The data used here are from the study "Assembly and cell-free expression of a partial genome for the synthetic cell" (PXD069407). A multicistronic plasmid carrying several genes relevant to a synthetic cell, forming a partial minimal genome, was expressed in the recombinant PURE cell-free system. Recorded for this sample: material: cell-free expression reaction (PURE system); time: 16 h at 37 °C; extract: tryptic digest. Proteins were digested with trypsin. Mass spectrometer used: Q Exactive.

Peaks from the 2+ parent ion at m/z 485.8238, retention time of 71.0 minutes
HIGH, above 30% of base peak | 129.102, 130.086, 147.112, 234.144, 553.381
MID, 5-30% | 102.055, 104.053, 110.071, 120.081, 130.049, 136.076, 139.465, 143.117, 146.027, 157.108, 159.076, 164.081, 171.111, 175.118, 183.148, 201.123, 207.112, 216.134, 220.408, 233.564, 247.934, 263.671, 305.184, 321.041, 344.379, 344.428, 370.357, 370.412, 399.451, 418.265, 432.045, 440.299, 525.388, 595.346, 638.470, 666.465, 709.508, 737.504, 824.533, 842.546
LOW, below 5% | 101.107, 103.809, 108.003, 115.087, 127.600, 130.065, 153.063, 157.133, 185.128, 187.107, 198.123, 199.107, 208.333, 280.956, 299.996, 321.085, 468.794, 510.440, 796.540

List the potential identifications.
{"RILGILASK": "99%"}

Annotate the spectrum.
immonium K	101.107
y1-H2O	129.102
y1-NH3	130.086
y1	147.112
y4-NH3++	201.123
y2-H2O	216.134
y2	234.144
y3	305.184
y4	418.265
b4	440.299
a5	525.388
b5	553.381
a6	638.470
b6	666.465
a7	709.508
b7	737.504
a8	796.540
b8	824.533

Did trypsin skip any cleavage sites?
1 in total, after R1.

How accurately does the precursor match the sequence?
The calculated value is m/z 485.8240, and the resulting error is -0.5 ppm.

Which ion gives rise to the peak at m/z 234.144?
The identity of the m/z 234.144 peak is y2: the last 2 residues (SK), charge 1+.